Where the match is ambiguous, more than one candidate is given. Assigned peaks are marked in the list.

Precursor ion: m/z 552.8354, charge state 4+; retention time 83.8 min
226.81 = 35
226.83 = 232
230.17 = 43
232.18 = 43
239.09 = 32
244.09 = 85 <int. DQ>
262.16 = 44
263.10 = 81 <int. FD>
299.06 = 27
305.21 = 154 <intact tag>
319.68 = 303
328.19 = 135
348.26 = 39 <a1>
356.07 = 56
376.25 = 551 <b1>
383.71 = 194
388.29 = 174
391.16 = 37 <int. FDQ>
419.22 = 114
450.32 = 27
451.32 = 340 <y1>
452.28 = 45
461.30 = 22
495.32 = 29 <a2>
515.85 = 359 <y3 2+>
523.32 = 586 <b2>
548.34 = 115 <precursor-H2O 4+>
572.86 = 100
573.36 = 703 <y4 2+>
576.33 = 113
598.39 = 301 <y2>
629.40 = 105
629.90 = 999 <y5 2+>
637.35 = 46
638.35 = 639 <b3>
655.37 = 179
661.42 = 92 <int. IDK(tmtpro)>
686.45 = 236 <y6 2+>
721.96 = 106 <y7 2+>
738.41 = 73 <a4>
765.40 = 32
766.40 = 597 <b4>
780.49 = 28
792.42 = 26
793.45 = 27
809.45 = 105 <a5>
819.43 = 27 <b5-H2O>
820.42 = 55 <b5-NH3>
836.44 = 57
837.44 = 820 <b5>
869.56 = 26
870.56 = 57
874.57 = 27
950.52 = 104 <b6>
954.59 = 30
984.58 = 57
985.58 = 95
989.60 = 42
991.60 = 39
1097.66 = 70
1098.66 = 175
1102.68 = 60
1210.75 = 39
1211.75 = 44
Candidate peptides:
  (tmtpro)-AFDQAIIDK(tmtpro)FK(tmtpro), 0.99
Elemental formula: C85[13C]21H169N17[15N]6O26
Calculated monoisotopic mass: 2207.3136 Da
Intensity explained: 71%
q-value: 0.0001
Source protein: N-acetyltransferase domain-containing protein (Bd2465, Q6MKD4)
Residues: 88-98
Taxon: Bdellovibrio bacteriovorus
Precursor neutral mass: 2207.312 Da
Order taken from the database: none

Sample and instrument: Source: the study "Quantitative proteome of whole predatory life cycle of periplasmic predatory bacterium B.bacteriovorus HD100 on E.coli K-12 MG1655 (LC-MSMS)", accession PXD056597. The sample originates from Bdellovibrio bacteriovorus HD100. Protease used: trypsin. Acquired on Orbitrap Fusion Lumos.